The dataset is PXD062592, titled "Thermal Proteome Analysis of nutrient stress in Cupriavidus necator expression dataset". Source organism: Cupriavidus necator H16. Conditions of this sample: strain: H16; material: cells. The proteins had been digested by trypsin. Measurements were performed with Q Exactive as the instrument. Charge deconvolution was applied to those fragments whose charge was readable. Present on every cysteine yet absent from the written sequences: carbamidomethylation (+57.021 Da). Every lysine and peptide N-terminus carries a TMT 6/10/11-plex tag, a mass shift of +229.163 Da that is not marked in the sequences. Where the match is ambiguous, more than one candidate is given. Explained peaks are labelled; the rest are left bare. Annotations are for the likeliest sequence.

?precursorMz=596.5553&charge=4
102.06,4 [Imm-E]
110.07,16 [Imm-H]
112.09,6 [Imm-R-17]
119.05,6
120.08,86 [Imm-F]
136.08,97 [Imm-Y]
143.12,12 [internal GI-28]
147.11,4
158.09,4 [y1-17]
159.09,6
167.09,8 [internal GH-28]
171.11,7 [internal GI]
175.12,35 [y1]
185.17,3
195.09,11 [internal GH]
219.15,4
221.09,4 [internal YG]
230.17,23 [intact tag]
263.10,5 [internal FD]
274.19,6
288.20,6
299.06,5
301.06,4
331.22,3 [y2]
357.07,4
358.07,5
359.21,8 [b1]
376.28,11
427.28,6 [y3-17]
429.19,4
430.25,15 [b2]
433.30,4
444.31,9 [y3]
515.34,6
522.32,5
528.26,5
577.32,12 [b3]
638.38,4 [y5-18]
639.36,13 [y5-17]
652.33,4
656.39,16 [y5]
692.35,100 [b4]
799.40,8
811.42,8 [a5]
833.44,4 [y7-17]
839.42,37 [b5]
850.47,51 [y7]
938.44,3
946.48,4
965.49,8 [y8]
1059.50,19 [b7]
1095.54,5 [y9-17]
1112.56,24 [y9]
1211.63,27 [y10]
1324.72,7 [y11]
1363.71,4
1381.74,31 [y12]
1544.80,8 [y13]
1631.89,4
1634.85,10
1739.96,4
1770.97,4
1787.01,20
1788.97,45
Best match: EAFDFYGIVFDGHPDLRR (99%)
Modified residues: only the fixed ones | Formula: C108[13C]4H160N27[15N]O30 | Monoisotopic mass: 2382.1960 Da | Intensity explained: 79% | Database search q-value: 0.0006 | Protein: NADH-quinone oxidoreductase subunit C (nuoC, Q0KCS8) | Location: 122-139 | Species: Cupriavidus necator